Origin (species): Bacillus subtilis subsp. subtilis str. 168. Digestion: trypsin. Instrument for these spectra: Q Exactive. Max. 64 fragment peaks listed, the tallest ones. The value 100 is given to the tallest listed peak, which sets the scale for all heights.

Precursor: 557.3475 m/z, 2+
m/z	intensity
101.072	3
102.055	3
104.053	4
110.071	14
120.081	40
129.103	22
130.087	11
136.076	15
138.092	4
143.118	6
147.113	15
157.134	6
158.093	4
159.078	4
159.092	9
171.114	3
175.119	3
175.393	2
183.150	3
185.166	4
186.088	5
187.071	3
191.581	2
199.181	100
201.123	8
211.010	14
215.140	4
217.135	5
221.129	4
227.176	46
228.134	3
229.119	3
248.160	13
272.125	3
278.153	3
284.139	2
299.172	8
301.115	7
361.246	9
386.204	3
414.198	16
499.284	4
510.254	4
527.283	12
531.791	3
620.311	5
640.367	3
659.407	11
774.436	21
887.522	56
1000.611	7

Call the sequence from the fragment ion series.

The precursor has m/z 557.3475 and charge 2+, which gives a neutral mass of 1112.680 Da.

y series read C-terminus first; origin at water plus a proton (19.018):
y1 147.113: +128.095 = K
y2 248.160: +101.047 = T
y3 361.246: +113.086 = L/I
y? 659.407: +298.161 = an open gap
y? 774.436: +115.029 = D
y? 887.522: +113.086 = L/I
y? 1000.611: +113.089 = L/I
From the end of the y ladder to the whole peptide (MH+): 113.08 = L/I

b series, N-terminal residue first, counted from a proton (1.007):
b2 227.176: +226.169 = maybe L/I + L/I
b? 640.367: +413.191 = an open gap

The complement of y 659.407 lies 185.08 from b 640.367: possibly A + N, or G + Q
The complement of y 361.246 lies 113.08 from b 640.367: L/I

Partial sequence: LLLD[185.08]LLTK. I and L are not distinguished.

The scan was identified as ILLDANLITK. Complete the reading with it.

- AN: calculated 185.080, observed 185.08
Total: 1112.681 Da calculated, 1112.680 Da from the precursor.

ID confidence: confident
Fragment ions: 147.113: y1, 248.160: y2, 361.246: y3, 659.407: y6, 774.436: y7, 887.522: y8, 1000.611: y9, 227.176: b2, 640.367: b6, 129.103: y1-18, 130.087: y1-17, 199.181: a2, 158.093: internal AN-28, 159.078: internal DA-28, 186.088: internal AN, 187.071: internal DA, 201.123: internal LD-28, 215.140: internal IT, 228.134: internal NL, 229.119: internal LD, 299.172: internal ANL, 301.115: internal DAN, 414.198: internal LDAN